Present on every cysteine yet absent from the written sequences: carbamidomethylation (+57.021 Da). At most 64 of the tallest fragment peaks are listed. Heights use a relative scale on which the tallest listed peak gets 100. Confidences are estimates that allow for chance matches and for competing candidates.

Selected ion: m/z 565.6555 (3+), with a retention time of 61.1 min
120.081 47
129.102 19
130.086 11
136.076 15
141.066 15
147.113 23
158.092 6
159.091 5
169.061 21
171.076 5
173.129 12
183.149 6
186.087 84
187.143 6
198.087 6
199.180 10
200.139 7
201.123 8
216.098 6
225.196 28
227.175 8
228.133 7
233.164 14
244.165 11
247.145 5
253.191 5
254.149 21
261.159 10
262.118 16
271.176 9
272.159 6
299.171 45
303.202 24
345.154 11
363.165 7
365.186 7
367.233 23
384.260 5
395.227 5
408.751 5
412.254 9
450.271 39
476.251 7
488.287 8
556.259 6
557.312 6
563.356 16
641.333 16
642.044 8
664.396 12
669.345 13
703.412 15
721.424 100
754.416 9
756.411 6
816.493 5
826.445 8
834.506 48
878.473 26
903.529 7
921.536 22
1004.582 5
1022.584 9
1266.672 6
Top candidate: ANIIFNTSLGTIFGVK (confidence 99%)
Chemical formula: C79H127N19O22; Calculated mass: 1693.9403 Da; Intensity explained: 77%; Backbone bonds with an ion: 12 of 15; Observed mass: 1693.945 Da; Stretches of unproven order: A1-N2, F5-N6, G14-V15
Ions assigned:
ion	m/z
immonium F	120.081
y1-H2O	129.102
y1-NH3	130.086
y1	147.113
a2	158.092
b2-NH3	169.061
int SL-CO	173.129
b2	186.087
int NT-H2O	198.087
int II-CO	199.180
int NI-CO	200.139
int SL	201.123
int NT	216.098
int II	227.175
int NI	228.133
int IF-CO	233.164
int LGT-H2O	254.149
int IF	261.159
int FN	262.118
a3	271.176
int LGT	272.159
b3	299.171
y3	303.202
int FNT-H2O	345.154
int FNT	363.165
a4	384.260
b4-NH3	395.227
y8-H2O++	408.751
b4	412.254
y4	450.271
int IFNT	476.251
int NIIF	488.287
y5	563.356
y6	664.396
y7-H2O	703.412
y7	721.424
y8-H2O	816.493
y8	834.506
y9-H2O	903.529
y9	921.536
y10-H2O	1004.582
y10	1022.584
y12-NH3	1266.672

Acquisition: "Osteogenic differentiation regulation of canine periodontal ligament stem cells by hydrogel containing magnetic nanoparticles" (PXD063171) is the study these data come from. In terms of species, the sample is from Canis lupus lupus. The protease here was trypsin. Instrument of acquisition: Q Exactive.